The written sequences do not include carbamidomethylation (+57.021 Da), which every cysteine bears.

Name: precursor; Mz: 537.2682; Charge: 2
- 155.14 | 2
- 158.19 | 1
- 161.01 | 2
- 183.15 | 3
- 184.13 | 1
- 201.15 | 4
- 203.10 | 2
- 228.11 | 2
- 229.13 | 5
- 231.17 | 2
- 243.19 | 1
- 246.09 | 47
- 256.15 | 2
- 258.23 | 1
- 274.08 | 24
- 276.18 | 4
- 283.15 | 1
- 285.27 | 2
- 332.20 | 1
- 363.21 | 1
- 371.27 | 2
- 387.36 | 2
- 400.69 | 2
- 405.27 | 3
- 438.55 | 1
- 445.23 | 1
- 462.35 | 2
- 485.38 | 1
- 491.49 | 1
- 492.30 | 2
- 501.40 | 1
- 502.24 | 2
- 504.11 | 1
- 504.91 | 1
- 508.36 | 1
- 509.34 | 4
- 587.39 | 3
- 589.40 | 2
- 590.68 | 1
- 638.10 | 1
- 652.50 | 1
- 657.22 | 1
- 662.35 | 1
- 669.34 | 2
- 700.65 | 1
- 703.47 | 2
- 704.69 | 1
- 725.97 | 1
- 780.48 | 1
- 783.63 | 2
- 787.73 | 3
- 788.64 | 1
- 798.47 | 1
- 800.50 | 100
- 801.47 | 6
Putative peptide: CLPNALEEK
Est. probability: 0.98
Mods: only the fixed ones
Calculated monoisotopic mass: 1072.5223 Da
Bond coverage: 4 of 8
Protein match: Sushi domain-containing protein (JEQ12_003532, A0A836CWY9)
Location: 208-216
Measured neutral mass: 1072.522 Da
Interpreted peaks:
- 155.14 | 2 "unassigned"
- 158.19 | 1 "unassigned"
- 161.01 | 2 "unassigned"
- 183.15 | 3 "unassigned"
- 184.13 | 1 "unassigned"
- 201.15 | 4 "unassigned"
- 203.10 | 2 "unassigned"
- 228.11 | 2 "unassigned"
- 229.13 | 5 "unassigned"
- 231.17 | 2 "unassigned"
- 243.19 | 1 "unassigned"
- 246.09 | 47 "a2"
- 256.15 | 2 "b2-H2O"
- 258.23 | 1 "unassigned"
- 274.08 | 24 "b2"
- 276.18 | 4 "y2"
- 283.15 | 1 "unassigned"
- 285.27 | 2 "unassigned"
- 332.20 | 1 "unassigned"
- 363.21 | 1 "unassigned"
- 371.27 | 2 "unassigned"
- 387.36 | 2 "unassigned"
- 400.69 | 2 "unassigned"
- 405.27 | 3 "y3"
- 438.55 | 1 "unassigned"
- 445.23 | 1 "unassigned"
- 462.35 | 2 "unassigned"
- 485.38 | 1 "unassigned"
- 491.49 | 1 "unassigned"
- 492.30 | 2 "unassigned"
- 501.40 | 1 "unassigned"
- 502.24 | 2 "unassigned"
- 504.11 | 1 "unassigned"
- 504.91 | 1 "unassigned"
- 508.36 | 1 "unassigned"
- 509.34 | 4 "unassigned"
- 587.39 | 3 "unassigned"
- 589.40 | 2 "y5"
- 590.68 | 1 "unassigned"
- 638.10 | 1 "unassigned"
- 652.50 | 1 "unassigned"
- 657.22 | 1 "unassigned"
- 662.35 | 1 "unassigned"
- 669.34 | 2 "unassigned"
- 700.65 | 1 "unassigned"
- 703.47 | 2 "unassigned"
- 704.69 | 1 "unassigned"
- 725.97 | 1 "unassigned"
- 780.48 | 1 "unassigned"
- 783.63 | 2 "unassigned"
- 787.73 | 3 "unassigned"
- 788.64 | 1 "unassigned"
- 798.47 | 1 "unassigned"
- 800.50 | 100 "y7"
- 801.47 | 6 "y7 isotope"

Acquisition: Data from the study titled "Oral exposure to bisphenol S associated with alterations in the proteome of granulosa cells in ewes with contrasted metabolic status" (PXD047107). The sample was prepared from Ovis aries. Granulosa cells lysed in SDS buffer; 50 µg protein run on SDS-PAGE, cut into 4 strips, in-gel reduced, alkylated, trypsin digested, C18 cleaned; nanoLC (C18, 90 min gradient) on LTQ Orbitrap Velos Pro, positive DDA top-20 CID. Recorded for this sample: strain: Ile-de-France; material: granulosa cells from preovulatory follicles; fraction: gel band 3. The protease used was trypsin. Source instrument: LTQ Orbitrap Velos. Low-resolution MS/MS; allow 0.5 m/z on fragment masses.